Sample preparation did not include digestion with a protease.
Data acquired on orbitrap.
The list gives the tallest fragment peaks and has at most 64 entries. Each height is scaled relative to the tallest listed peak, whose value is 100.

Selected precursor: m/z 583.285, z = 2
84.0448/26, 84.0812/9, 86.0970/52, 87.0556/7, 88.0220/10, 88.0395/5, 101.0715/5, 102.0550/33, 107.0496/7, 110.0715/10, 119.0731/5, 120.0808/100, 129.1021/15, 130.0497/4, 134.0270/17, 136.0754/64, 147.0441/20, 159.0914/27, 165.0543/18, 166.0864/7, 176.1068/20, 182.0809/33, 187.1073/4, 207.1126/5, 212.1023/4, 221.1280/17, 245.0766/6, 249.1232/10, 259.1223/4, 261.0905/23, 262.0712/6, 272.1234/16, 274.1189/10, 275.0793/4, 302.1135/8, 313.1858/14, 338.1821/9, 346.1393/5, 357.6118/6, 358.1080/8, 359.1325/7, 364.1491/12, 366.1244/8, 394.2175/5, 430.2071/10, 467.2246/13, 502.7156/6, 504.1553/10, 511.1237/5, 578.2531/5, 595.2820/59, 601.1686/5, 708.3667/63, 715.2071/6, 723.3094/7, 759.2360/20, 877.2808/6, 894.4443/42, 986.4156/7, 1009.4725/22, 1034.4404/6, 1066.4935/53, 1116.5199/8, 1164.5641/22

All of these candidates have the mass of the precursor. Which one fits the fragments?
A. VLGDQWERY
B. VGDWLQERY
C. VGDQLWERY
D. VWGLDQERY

Best fit: B
How many b and y ions match? 4 for A, 9 for B, 7 for C and 5 for D.

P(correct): 0.99
Peak assignments:
y1	182.0809
y2	338.1821
y3	467.2246
y4	595.2820
y5	708.3667
y6	894.4443
y7	1009.4725
y8	1066.4935
b3	272.1234
y4-NH3	578.2531
a2	129.1021
DW-CO internal	274.1189
DW internal	302.1135
GDW internal	359.1325
Imm-E-H2O	84.0448
Imm-L/I	86.0970
Imm-D	88.0395
Imm-Q	101.0715
Imm-E	102.0550
Imm-Y	136.0754
Imm-W	159.0914